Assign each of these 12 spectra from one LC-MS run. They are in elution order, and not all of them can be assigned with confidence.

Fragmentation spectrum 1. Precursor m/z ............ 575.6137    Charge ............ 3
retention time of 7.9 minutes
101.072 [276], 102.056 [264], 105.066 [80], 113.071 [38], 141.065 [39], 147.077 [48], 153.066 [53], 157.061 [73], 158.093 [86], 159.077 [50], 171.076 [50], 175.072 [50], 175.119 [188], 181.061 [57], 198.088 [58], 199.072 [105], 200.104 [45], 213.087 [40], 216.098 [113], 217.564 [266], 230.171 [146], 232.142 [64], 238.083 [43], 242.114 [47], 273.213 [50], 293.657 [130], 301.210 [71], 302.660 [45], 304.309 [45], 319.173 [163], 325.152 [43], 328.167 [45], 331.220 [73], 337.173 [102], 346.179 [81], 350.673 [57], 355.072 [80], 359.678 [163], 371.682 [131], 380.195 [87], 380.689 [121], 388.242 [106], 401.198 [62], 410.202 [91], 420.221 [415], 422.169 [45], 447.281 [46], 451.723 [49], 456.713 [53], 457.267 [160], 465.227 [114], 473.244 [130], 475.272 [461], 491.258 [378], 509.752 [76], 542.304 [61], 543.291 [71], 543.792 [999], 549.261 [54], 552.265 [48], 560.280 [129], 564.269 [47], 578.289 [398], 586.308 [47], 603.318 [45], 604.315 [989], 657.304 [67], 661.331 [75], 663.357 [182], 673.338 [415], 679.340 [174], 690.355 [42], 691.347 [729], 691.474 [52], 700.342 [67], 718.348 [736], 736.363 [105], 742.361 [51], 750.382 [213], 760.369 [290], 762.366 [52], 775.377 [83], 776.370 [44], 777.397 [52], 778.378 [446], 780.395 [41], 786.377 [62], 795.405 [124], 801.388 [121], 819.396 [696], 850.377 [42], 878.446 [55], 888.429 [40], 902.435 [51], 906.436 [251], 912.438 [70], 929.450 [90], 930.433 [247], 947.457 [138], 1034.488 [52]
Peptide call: no peptide assigned
Precursor neutral mass: 1723.819 Da

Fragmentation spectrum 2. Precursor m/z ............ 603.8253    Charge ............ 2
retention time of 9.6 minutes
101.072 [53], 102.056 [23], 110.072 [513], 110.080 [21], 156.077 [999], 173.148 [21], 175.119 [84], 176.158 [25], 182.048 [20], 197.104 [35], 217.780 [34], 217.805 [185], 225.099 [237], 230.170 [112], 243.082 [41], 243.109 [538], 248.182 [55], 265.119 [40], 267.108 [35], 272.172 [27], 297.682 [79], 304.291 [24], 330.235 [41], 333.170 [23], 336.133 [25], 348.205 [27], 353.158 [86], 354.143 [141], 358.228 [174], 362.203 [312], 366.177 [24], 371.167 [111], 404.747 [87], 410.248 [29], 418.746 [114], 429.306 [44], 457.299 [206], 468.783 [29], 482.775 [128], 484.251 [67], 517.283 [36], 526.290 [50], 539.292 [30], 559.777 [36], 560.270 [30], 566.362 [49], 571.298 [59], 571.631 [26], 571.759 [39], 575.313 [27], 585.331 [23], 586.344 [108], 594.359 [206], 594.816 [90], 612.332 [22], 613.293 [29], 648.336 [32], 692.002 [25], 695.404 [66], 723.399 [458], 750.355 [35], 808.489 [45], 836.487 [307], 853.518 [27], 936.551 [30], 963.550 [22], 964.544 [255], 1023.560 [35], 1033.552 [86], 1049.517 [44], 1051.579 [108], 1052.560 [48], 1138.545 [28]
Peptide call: [TMT6plex]-QVHEIQSH (0.99)
PTMs: a TMT 6/10/11-plex tag on the N-terminus
Calculated mass: 1205.6356 Da
Protein's organism: Rattus norvegicus
Precursor neutral mass: 1205.636 Da
Specificity: one end was not made by the enzyme
Order taken from the database: none
Labelled peaks:
mz,ion
101.07,immonium Q
102.06,immonium E
110.07,immonium H
156.08,y(1)+
225.10,y(2)-H2O+
230.17,tag ion
243.11,y(2)+
267.11,internal-HE
330.24,a(1)+
353.16,y(3)-H2O+
354.14,y(3)-NH3+
358.23,b(1)+
362.20,b(4)++
366.18,internal-VHE
371.17,y(3)+
418.75,b(5)++
429.31,a(2)+
457.30,b(2)+
482.78,b(6)++
484.25,y(4)+
517.28,b(7)-H2O++
526.29,b(7)++
566.36,a(3)+
594.36,b(3)+
594.82,p-H2O++
613.29,y(5)+
695.40,a(4)+
723.40,b(4)+
750.36,y(6)+
808.49,a(5)+
836.49,b(5)+
936.55,a(6)+
964.54,b(6)+
1051.58,b(7)+

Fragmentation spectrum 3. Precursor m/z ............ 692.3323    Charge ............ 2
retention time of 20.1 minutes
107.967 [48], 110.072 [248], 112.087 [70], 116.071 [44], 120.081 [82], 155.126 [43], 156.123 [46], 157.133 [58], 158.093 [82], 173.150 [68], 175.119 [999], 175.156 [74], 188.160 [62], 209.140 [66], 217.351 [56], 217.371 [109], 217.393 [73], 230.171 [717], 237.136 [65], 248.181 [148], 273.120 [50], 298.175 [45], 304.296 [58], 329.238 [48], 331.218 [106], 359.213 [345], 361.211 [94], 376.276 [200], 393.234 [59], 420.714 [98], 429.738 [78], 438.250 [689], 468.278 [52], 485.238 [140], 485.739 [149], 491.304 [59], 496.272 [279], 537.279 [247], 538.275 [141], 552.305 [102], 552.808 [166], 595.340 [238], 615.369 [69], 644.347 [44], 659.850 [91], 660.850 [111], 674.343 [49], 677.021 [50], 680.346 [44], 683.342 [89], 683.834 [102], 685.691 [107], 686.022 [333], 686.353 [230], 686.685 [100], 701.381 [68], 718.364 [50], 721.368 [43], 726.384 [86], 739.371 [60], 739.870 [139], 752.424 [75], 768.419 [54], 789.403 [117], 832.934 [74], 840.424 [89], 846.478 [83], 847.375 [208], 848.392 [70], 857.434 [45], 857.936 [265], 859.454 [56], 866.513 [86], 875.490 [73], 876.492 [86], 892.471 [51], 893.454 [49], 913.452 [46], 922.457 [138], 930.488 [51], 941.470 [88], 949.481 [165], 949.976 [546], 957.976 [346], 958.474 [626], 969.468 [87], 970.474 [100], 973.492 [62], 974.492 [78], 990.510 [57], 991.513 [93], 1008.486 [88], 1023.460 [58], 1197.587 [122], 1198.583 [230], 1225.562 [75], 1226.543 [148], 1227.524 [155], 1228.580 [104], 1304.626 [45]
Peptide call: no reliable match
Precursor neutral mass: 1382.650 Da

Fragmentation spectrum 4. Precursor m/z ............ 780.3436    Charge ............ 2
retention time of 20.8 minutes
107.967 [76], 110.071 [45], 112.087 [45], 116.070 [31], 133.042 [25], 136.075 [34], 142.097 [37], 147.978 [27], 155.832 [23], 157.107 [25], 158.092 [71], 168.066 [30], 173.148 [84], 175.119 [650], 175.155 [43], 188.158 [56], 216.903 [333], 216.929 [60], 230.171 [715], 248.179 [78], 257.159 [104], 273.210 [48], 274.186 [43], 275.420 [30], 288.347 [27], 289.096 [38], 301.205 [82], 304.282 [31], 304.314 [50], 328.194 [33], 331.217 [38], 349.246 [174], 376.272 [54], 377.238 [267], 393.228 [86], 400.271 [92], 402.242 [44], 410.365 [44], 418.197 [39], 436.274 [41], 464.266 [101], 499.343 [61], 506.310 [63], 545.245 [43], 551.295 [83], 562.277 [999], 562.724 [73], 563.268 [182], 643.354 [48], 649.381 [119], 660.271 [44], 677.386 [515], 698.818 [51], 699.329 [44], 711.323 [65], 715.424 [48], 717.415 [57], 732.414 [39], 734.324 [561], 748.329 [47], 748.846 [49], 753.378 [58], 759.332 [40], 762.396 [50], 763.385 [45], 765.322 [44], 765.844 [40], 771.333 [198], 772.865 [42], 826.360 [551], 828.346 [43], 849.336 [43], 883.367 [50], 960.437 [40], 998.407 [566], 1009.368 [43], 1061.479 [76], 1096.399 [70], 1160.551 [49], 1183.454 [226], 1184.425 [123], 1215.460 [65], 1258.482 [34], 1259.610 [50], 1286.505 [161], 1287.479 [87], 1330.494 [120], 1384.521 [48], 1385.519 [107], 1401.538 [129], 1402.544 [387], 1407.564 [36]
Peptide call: [TMT6plex]-FSSC[Carbamidomethyl]N[Deamidated]GDC[Carbamidomethyl]GAVR (0.99)
PTMs: a TMT 6/10/11-plex tag on the N-terminus, carbamidomethylation on C4, deamidation on N5 and carbamidomethylation on C8
Calculated mass: 1558.6707 Da
Protein's organism: Rattus norvegicus
Precursor neutral mass: 1558.673 Da
Order taken from the database: none
Labelled peaks:
mz,ion
112.09,immonium R-NH3
133.04,immonium C(cam)
157.11,y(1)-H2O+
158.09,y(1)-NH3+
175.12,y(1)+
230.17,tag ion
257.16,y(2)-NH3+
274.19,y(2)+
289.10,internal-C[Carbamidomethyl]GA
328.19,y(3)-NH3+
349.25,a(1)+
377.24,b(1)+
402.24,y(4)+
436.27,a(2)+
464.27,b(2)+
545.25,y(5)-NH3+
551.30,b(3)+
562.28,y(5)+
660.27,y(6)-NH3+
711.32,b(4)+
734.32,y(7)+
771.33,p-H2O++
826.36,b(5)+
849.34,y(8)+
883.37,b(6)+
998.41,b(7)+
1009.37,y(9)+
1096.40,y(10)+
1183.45,y(11)+
1215.46,b(9)+
1286.51,b(10)+

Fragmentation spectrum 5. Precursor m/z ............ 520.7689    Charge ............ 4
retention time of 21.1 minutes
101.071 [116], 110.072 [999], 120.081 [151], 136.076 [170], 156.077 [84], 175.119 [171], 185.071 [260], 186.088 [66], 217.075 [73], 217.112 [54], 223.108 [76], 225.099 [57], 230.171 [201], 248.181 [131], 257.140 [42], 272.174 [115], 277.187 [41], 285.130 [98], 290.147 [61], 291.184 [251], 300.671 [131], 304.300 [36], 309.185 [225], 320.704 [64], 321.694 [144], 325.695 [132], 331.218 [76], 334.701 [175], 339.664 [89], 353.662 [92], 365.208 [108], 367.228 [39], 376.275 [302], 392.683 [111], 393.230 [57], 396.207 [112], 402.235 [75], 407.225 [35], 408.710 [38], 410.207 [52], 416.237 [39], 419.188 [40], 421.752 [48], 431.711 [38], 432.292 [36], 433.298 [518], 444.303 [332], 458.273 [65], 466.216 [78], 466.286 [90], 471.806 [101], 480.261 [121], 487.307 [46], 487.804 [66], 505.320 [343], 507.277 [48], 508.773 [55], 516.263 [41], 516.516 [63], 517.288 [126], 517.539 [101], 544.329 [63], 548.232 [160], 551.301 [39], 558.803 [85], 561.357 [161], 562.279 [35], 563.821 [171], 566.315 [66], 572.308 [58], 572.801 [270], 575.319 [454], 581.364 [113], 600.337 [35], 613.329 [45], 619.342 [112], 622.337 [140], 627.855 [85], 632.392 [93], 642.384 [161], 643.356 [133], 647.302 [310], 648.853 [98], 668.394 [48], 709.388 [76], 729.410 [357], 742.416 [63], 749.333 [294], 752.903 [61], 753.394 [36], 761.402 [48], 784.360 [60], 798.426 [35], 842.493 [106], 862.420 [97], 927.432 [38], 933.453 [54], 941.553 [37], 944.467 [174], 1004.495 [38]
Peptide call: [TMT6plex]-K[TMT6plex]AESGW[Dioxidation]FHVEEDR (0.90)
PTMs: a TMT 6/10/11-plex tag on the N-terminus, a TMT 6/10/11-plex tag on K1 and dioxidation on W6
Calculated mass: 2079.0427 Da
Protein's organism: Rattus norvegicus
Precursor neutral mass: 2079.046 Da
Order taken from the database: K1-G5
Labelled peaks:
mz,ion
110.07,immonium H
120.08,immonium F
175.12,y(1)+
230.17,tag ion
290.15,y(2)+
392.68,y(6)++
419.19,y(3)+
466.22,y(7)++
466.29,b(5)++
516.26,p-H2O++++
516.52,p-NH3++++
548.23,y(4)+
566.32,b(6)-H2O++
575.32,b(6)++
647.30,y(5)+
648.85,b(7)++
784.36,y(6)+
944.47,b(12)-H2O++

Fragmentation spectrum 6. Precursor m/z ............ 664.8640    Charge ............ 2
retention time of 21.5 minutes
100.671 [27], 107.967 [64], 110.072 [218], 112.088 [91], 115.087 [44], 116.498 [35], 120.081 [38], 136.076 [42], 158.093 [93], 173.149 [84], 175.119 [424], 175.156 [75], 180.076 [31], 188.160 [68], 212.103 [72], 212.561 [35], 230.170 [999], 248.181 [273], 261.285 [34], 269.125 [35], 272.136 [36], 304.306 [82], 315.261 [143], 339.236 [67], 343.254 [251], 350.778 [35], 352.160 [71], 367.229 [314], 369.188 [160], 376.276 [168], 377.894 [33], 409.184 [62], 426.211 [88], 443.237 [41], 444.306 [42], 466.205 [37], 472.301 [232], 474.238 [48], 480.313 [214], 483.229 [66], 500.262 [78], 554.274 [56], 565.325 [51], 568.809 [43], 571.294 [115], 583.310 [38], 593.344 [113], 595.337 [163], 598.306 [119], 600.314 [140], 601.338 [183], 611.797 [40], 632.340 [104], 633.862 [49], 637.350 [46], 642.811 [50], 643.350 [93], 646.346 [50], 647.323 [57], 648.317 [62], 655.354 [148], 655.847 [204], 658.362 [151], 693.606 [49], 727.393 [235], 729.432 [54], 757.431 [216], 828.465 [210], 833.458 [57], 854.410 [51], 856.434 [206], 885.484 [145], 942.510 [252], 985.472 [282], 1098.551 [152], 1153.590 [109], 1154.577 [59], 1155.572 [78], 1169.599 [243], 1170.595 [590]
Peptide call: [TMT6plex]-LEEGVAGGPNR picked at isotope +1 (0.99)
PTMs: a TMT 6/10/11-plex tag on the N-terminus
Calculated mass: 1326.7095 Da
Protein's organism: Rattus norvegicus
Precursor neutral mass: 1327.713 Da (M+1 peak)
Order taken from the database: P9-N10
Labelled peaks:
mz,ion
112.09,immonium R-NH3
158.09,y(1)-NH3+
175.12,y(1)+
212.10,internal-PN
230.17,tag ion
269.13,internal-GPN
272.14,y(2)-NH3+
315.26,a(1)+
343.25,b(1)+
369.19,y(3)-NH3+
426.21,y(4)-NH3+
443.24,y(4)+
444.31,a(2)+
472.30,b(2)+
483.23,y(5)-NH3+
500.26,y(5)+
554.27,y(6)-NH3+
571.29,y(6)+
601.34,b(3)+
655.35,p-H2O++
655.85,p-NH3++
658.36,b(4)+
727.39,y(8)+
729.43,a(5)+
757.43,b(5)+
828.47,b(6)+
856.43,y(9)+
885.48,b(7)+
942.51,b(8)+
985.47,y(10)+
1153.59,b(10)+

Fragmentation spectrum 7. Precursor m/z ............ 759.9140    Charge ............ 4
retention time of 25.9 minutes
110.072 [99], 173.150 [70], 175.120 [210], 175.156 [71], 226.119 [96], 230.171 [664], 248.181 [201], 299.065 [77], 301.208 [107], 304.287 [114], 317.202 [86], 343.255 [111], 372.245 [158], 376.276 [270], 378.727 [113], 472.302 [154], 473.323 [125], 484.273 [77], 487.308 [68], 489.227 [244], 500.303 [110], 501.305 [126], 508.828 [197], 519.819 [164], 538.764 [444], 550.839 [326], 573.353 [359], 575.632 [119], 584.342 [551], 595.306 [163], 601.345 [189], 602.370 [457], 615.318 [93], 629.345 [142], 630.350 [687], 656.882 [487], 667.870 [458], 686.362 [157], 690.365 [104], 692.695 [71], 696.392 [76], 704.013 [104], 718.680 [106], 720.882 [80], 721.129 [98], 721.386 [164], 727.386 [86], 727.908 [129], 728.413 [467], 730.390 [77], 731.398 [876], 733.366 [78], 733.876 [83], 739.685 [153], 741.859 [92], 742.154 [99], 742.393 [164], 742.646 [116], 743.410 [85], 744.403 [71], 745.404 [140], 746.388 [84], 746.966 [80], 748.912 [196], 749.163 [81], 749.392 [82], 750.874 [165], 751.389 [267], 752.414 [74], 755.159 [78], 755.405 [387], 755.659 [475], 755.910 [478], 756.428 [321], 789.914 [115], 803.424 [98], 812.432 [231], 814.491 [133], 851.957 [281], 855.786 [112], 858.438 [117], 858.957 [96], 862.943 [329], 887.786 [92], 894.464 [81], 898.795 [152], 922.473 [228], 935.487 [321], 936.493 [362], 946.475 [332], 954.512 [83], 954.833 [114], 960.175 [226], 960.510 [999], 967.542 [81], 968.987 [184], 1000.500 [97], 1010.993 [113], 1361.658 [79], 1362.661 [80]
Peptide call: [TMT6plex]-LEEAAK[TMT6plex]PDEQGQDEGK[TMT6plex]PEK[TMT6plex] with a sodium ion in place of a proton (+21.982 Da) (unlocalised) (0.90)
Protein's organism: Rattus norvegicus
Precursor neutral mass: 3035.627 Da
Labelled peaks:
mz,ion
230.17,tag ion
343.26,b(1)+
376.28,y(1)+
472.30,b(2)+
487.31,y(2)-H2O+
508.83,y(5)++
550.84,b(6)++
573.35,a(3)+
575.63,y(11)+++
584.34,y(6)++
601.35,b(3)+
602.37,y(3)+
656.88,b(8)++
743.41,b(5)+
755.41,p-H2O++++
755.66,p-NH3++++
755.91,p-NH3++++ 13C
789.91,y(10)-NH3++
812.43,b(16)+++
855.79,y(17)+++
862.94,y(11)++
887.79,b(18)+++
898.80,y(18)+++
935.49,b(13)++
968.99,y(13)++
1010.99,b(14)++

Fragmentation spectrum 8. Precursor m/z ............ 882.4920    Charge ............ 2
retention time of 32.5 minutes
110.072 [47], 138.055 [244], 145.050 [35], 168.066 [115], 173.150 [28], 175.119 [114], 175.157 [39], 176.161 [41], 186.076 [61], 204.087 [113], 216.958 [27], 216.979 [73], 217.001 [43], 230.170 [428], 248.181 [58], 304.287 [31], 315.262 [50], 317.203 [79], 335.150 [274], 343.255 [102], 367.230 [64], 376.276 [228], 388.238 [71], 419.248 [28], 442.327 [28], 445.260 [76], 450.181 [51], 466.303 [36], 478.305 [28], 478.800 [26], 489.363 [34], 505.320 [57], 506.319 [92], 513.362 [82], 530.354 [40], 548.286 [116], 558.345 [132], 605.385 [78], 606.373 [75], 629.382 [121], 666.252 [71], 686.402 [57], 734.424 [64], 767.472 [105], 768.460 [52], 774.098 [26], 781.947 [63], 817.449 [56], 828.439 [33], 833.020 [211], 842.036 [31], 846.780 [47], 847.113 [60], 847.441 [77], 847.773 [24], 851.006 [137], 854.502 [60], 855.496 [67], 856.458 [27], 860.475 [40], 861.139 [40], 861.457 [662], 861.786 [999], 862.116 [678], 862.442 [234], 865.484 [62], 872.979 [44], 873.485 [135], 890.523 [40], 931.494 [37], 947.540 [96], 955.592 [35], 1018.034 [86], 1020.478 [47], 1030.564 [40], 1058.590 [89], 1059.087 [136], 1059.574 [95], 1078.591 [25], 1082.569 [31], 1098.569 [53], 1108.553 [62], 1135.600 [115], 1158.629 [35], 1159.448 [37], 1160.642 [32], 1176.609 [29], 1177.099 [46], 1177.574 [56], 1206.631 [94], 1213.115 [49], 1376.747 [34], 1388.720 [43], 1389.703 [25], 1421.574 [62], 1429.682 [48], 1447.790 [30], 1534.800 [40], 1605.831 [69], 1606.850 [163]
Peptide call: [TMT6plex]-SAGLAGMGGVQTEK[TMT6plex] (0.99)
PTMs: a TMT 6/10/11-plex tag on the N-terminus and a TMT 6/10/11-plex tag on K14
Calculated mass: 1762.9653 Da
Protein's organism: Rattus norvegicus
Precursor neutral mass: 1762.969 Da
Specificity: one end was not made by the enzyme
Order taken from the database: none
Labelled peaks:
mz,ion
230.17,tag ion
317.20,b(1)+
376.28,y(1)+
388.24,b(2)+
445.26,b(3)+
505.32,y(2)+
530.35,a(4)+
558.35,b(4)+
606.37,y(3)+
629.38,b(5)+
686.40,b(6)+
734.42,y(4)+
817.45,b(7)+
856.46,b(8)-H2O+
873.49,p-H2O++
890.52,y(6)+
931.49,b(9)+
947.54,y(7)+
1030.56,b(10)+
1078.59,y(8)+
1135.60,y(9)+
1158.63,b(11)+
1206.63,y(10)+
1376.75,y(12)+
1388.72,b(13)+
1447.79,y(13)+

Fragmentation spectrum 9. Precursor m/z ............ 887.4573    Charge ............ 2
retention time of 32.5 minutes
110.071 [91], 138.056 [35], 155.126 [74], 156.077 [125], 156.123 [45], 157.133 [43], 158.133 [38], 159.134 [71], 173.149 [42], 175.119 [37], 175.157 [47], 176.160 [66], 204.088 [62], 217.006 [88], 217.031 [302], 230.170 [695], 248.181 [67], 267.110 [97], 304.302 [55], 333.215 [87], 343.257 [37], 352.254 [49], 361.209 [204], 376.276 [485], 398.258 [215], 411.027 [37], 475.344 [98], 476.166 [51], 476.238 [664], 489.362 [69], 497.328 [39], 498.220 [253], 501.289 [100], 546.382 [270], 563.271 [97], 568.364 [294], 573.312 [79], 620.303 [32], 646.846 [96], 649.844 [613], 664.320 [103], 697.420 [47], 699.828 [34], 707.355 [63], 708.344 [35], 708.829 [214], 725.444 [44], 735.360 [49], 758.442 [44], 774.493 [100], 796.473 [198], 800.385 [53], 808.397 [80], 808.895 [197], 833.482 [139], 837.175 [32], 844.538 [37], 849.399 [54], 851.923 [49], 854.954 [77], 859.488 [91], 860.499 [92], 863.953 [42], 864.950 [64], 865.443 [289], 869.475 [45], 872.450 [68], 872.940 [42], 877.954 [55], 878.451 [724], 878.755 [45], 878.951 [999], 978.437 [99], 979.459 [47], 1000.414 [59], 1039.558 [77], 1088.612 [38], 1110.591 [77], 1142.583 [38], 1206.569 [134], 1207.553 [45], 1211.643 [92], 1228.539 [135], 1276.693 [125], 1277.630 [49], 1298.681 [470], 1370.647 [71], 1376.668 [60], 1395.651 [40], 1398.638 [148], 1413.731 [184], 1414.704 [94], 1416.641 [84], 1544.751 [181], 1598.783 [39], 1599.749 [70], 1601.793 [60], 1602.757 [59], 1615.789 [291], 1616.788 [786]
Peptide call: [TMT6plex]-MDSTANEVEAVK[TMT6plex] and a sodium ion in place of a proton (+21.982 Da), position not fixed by the fragments (0.90)
Protein's organism: Rattus norvegicus
Precursor neutral mass: 1772.900 Da
Labelled peaks:
mz,ion
230.17,tag ion
333.22,a(1)+
361.21,b(1)+
376.28,y(1)+
475.34,y(2)+
476.24,b(2)+
546.38,y(3)+
563.27,b(3)+
649.84,y(10)++
664.32,b(4)+
707.36,y(11)++
735.36,b(5)+
796.47,y(5)+
849.40,b(6)+
878.45,p-H2O++
878.95,p-NH3++
978.44,b(7)+
1039.56,y(7)+
1110.59,y(8)+
1211.64,y(9)+
1228.54,b(9)+
1298.68,y(10)+
1370.65,a(11)+
1398.64,b(11)+

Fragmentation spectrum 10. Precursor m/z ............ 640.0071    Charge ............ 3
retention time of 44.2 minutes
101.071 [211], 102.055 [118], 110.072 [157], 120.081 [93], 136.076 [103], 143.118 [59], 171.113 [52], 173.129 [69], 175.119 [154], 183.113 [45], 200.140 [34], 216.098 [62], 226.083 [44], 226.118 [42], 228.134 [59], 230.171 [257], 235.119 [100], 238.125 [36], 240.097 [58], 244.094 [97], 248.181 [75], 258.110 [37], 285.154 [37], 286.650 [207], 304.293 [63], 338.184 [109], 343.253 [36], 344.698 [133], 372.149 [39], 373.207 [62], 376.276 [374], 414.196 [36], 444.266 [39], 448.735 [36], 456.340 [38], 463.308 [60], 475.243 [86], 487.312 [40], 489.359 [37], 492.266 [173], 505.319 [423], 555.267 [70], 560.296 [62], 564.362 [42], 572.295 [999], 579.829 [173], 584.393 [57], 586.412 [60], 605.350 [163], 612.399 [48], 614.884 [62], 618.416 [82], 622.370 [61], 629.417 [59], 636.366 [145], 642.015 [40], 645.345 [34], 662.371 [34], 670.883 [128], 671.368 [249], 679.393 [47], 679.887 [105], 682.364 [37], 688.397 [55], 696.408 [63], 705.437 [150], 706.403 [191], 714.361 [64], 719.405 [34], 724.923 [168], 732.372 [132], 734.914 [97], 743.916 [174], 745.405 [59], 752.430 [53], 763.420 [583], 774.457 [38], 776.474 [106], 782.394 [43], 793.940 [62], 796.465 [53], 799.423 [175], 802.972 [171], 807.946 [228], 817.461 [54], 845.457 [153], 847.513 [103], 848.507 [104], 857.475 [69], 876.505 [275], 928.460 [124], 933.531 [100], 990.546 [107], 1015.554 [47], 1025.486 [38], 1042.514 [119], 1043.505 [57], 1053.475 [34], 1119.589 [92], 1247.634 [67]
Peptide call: [TMT6plex]-FN[Deamidated]LTGLNEQVPHYR (0.98)
PTMs: a TMT 6/10/11-plex tag on the N-terminus and deamidation on N2
Calculated mass: 1916.9948 Da
Precursor neutral mass: 1916.999 Da
Order taken from the database: F1-N2
Labelled peaks:
mz,ion
101.07,immonium Q
102.06,immonium E
110.07,immonium H
120.08,immonium F
136.08,immonium Y
143.12,internal-GL-CO
171.11,internal-GL
175.12,y(1)+
200.14,internal-LN-CO
216.10,internal-NE-CO
226.08,internal-NE-H2O
228.13,internal-LN
230.17,tag ion
235.12,internal-PH
238.13,y(3)++
240.10,internal-EQ-H2O
244.09,internal-NE
258.11,internal-EQ
285.15,internal-GLN
286.65,y(4)++
338.18,y(2)+
372.15,internal-NEQ
414.20,internal-GLNE
475.24,y(3)+
492.27,b(2)+
555.27,y(4)-NH3+
572.30,y(4)+
605.35,b(3)+
671.37,y(5)+
706.40,b(4)+
745.41,b(5)-H2O+
763.42,b(5)+
782.39,y(6)-NH3+
799.42,y(6)+
848.51,a(6)+
876.51,b(6)+
928.46,y(7)+
990.55,b(7)+
1025.49,y(8)-NH3+
1042.51,y(8)+
1119.59,b(8)+

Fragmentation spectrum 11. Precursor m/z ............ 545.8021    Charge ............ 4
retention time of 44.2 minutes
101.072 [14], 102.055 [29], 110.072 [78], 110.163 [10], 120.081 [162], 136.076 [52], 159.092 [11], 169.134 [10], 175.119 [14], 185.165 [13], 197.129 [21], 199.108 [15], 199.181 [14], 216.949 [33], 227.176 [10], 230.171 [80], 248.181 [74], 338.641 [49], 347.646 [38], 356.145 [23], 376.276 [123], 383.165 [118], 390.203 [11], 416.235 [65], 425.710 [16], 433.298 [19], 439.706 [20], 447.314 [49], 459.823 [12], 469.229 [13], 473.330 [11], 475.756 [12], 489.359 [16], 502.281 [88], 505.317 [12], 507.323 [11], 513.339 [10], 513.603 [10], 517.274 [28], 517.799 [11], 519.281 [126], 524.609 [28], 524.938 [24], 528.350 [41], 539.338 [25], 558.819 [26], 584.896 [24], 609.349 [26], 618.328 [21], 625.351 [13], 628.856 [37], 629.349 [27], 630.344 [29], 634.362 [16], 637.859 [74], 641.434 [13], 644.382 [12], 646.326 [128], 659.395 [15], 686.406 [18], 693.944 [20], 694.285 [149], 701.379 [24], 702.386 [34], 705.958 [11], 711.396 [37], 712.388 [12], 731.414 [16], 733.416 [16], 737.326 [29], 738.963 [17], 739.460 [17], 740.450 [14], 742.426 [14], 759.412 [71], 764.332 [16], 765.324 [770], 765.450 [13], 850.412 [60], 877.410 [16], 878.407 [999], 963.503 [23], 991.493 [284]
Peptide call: [TMT6plex]-TGEEIFGTIGMRPN[Deamidated]AK[TMT6plex] (0.95)
PTMs: a TMT 6/10/11-plex tag on the N-terminus, deamidation on N14 and a TMT 6/10/11-plex tag on K16
Calculated mass: 2179.1713 Da
Precursor neutral mass: 2179.179 Da
Order taken from the database: T1-E4, G10-R12, P13-N14
Labelled peaks:
mz,ion
102.06,immonium E
120.08,immonium F
230.17,tag ion
376.28,y(1)+
447.31,y(2)+
502.28,y(7)++
558.82,y(8)++
609.35,y(9)++
618.33,a(4)+
628.86,y(10)-H2O++
629.35,y(10)-NH3++
637.86,y(10)++
646.33,b(4)+
659.40,y(4)+
702.39,y(11)-H2O++
711.40,y(11)++
731.41,a(5)+
759.41,b(5)+
963.50,b(7)+

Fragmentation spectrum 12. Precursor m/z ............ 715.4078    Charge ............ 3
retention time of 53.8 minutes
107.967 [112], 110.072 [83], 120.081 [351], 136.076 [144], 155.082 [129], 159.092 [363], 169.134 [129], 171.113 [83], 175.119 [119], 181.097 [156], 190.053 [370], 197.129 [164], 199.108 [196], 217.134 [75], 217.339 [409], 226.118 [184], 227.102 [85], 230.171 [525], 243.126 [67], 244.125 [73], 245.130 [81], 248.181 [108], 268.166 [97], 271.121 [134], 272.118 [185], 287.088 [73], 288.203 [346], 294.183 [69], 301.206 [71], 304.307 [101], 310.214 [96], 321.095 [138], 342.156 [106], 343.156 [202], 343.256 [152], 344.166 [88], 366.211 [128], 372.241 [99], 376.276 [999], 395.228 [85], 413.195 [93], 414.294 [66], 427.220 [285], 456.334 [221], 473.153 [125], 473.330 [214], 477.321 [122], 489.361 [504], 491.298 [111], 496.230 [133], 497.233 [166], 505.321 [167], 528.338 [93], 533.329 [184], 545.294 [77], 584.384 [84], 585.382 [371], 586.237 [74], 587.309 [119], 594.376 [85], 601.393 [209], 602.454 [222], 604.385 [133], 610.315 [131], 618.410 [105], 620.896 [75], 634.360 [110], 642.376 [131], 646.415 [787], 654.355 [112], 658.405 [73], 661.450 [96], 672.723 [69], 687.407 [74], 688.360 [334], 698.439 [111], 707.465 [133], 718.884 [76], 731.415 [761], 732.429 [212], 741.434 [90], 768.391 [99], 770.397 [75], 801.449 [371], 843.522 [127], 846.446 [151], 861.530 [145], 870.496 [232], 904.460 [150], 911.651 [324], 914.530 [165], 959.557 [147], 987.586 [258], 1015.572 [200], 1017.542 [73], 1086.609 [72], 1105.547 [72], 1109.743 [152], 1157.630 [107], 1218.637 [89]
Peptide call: [TMT6plex]-VGFLPPFPTLDPEEK[TMT6plex] (0.99)
PTMs: a TMT 6/10/11-plex tag on the N-terminus and a TMT 6/10/11-plex tag on K15
Calculated mass: 2143.1971 Da
Protein's organism: Rattus norvegicus
Precursor neutral mass: 2143.202 Da
Specificity: one end was not made by the enzyme
Order taken from the database: V1-F3, P5-F7, P8-L10
Labelled peaks:
mz,ion
120.08,immonium F
230.17,tag ion
366.21,y(4)++
376.28,y(1)+
427.22,internal-PTLD
505.32,y(2)+
533.33,b(3)+
634.36,y(3)+
646.42,b(4)+
731.42,y(4)+
846.45,y(5)+
987.59,b(7)+
1157.63,y(8)+

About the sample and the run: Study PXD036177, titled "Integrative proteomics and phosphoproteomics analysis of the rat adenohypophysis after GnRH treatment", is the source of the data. Derived from Rattus norvegicus. Experimental condition: material: adenohypophysis; multiplexed conditions: negative control and GnRH (gonadorelin) treated. The digestion used trypsin. These are HCD spectra acquired on Q Exactive HF.